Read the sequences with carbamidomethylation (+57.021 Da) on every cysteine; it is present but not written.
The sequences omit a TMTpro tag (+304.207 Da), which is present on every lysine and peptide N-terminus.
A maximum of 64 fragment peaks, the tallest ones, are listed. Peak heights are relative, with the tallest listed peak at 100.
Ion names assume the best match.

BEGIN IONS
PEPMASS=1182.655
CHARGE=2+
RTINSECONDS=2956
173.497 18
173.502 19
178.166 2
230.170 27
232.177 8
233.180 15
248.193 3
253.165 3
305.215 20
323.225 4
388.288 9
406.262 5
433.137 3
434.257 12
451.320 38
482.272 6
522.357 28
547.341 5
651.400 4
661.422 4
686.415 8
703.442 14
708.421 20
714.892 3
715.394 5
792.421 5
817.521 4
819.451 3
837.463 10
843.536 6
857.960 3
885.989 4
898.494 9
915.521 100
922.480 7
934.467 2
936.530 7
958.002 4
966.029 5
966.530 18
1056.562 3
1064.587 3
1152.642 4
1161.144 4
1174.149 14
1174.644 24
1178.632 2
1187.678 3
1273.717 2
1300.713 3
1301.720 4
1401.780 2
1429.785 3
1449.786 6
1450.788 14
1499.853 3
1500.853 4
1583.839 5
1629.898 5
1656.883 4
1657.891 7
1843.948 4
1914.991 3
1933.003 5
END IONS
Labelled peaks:
  451.320 y1 +K
  522.357 y2 +A
  651.400 y3 +E
  708.421 y4 +G
  837.463 y5 +E
  936.530 y6 +V
  1064.587 y7 +Q
  1178.632 y8 +N
  1449.786 y11 +GTL
  966.029 y15^2
  434.257 b1 +E
  547.341 b2 +L
  703.442 b3 +R
  915.521 b5 +PD
  1300.713 b9
  714.892 b10^2 +Q
  1656.883 b12 +VE
  819.451 y5-H2O
  1273.717 y9-H2O
  686.415 b3-NH3
  898.494 b5-NH3
  1056.562 b7-NH3
  406.262 a1
  1174.149 parent-NH3^2
  482.272 internal LRPD
  305.215 cleaved tag
  715.394 b10^2 isotope
  1174.644 parent-NH3^2 isotope
  1301.720 b9 isotope
  1657.891 b12 isotope
Candidate peptides:
* ELRPDGTLNQVEGEAK - 99%
Modified residues: only the fixed ones
Elemental formula: C89[13C]14H172N24[15N]4O34
Share of listed intensity explained: 62%
Backbone bonds with an ion: 12 of 15
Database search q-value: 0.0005
Precursor neutral mass: 2363.295 Da
Order taken from the database: P4-D5, G6-L8

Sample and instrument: Source organism: Rattus norvegicus. Recorded for this sample: material: whole brain. Protease used: trypsin. Instrument: Orbitrap Fusion (fragmentation by HCD).